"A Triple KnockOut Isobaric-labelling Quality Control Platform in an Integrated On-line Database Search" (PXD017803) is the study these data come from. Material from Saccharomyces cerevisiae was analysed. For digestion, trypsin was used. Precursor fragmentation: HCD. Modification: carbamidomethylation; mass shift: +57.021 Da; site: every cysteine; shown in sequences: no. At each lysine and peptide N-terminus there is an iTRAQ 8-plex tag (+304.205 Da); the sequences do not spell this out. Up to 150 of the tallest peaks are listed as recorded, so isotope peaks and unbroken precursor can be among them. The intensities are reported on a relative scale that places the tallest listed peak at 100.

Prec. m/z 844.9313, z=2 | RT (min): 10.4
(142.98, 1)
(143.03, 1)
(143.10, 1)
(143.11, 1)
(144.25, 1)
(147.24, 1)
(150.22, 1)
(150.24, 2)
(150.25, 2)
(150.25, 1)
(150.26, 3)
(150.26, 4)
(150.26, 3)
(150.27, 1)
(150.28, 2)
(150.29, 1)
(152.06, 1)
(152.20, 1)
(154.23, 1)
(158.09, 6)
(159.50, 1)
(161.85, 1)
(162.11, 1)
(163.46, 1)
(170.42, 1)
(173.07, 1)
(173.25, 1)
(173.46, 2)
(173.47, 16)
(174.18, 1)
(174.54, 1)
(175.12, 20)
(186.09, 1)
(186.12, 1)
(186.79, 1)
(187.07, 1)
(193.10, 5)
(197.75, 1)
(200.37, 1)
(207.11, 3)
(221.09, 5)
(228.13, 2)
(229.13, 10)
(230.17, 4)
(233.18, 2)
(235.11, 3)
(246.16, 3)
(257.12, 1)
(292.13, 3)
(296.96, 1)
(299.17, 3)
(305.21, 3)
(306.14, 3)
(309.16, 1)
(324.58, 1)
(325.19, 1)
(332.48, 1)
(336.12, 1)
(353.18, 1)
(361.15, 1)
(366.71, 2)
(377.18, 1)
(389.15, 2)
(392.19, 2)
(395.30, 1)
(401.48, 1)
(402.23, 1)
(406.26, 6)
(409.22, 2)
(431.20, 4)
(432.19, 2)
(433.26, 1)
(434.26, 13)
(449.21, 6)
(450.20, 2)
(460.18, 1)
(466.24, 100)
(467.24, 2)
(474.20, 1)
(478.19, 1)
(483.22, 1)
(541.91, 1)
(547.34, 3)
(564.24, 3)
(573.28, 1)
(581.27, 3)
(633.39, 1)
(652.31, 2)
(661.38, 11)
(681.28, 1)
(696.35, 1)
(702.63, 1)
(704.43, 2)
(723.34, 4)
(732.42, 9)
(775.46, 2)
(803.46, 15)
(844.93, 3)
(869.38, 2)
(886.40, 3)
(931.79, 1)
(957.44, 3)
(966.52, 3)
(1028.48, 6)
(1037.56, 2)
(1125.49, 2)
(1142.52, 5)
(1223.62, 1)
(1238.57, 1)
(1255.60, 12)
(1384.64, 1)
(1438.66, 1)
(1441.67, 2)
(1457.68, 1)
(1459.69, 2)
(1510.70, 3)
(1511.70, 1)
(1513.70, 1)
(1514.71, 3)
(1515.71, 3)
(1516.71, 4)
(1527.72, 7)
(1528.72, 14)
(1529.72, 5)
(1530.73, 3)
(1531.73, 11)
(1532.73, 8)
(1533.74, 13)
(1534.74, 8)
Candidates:
1. ELNAAYAADGYAR | 0.99
Elemental formula: C67[13C]7H113N20[15N]O24; Theoretical neutral mass: 1687.8473 Da; Share of listed intensity explained: 61%; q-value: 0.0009; Peptide ends: one end was not made by the enzyme; Stretches of unproven order: none
Peak labels:
158.09	y1-17
175.12	y1
186.09	int NA
187.07	int AD
193.10	int GY-28
207.11	int AY-28
221.09	int GY
228.13	int LN
229.13	y2-17
235.11	int AY
246.16	y2
257.12	int NAA
292.13	int GYA
299.17	int LNA
305.21	intact tag
306.14	int AAY
336.12	int DGY
377.18	int AAYA
392.19	y3-17
406.26	a1
409.22	y3
434.26	b1
449.21	y4-17
466.24	y4
467.24	y4+i
547.34	b2
564.24	y5-17
581.27	y5
633.39	a3
652.31	y6
661.38	b3
704.43	a4
723.34	y7
732.42	b4
775.46	a5
803.46	b5
844.93	precursor^2
869.38	y8-17
886.40	y8
957.44	y9
966.52	b6
1028.48	y10
1037.56	b7
1125.49	y11-17
1142.52	y11
1223.62	b9
1238.57	y12-17
1255.60	y12